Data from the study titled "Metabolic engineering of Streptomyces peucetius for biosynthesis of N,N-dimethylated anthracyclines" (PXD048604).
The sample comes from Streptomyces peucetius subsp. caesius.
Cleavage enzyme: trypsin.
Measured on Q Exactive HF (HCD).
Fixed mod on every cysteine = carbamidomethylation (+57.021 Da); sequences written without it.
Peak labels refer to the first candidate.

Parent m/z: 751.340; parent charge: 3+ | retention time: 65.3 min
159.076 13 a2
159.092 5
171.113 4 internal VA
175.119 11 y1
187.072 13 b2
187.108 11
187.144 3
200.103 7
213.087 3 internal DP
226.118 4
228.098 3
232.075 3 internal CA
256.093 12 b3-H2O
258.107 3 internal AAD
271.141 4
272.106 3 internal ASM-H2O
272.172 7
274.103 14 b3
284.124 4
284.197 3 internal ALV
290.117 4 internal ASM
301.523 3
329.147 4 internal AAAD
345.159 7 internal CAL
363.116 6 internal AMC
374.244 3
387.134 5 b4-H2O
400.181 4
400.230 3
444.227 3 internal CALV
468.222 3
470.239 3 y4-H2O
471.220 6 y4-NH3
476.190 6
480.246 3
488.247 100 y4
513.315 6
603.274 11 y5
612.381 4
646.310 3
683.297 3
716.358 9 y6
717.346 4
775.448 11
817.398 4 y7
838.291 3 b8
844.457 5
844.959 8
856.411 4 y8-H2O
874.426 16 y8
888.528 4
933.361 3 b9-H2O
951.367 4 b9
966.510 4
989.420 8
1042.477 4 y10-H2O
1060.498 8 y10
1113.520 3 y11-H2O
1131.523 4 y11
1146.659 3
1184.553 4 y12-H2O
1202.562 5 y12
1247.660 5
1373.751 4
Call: DASMAMCALVAAADGTIDPSER (confident, 99%)
Formula: C90H150N26O35S3
Calculated monoisotopic mass: 2250.9919 Da
Cleavages seen: 13 of 21
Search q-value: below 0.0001
Precursor neutral mass: 2250.998 Da
Order taken from the database: D1-A2, M4-A8, A13-D14, P19-E21
Looks chimeric with: AQAEPDAPVPTWTLYVLQPR, 3+, precursor 751.39. Ions: b2 (200.10) | b3 (271.14) | y2 (272.17) | b4 (400.18) | y3 (400.23) | y4 (513.32) | y5 (612.38) | b7 (683.30) | y6 (775.45) | y7 (888.53) | y11 (1373.75)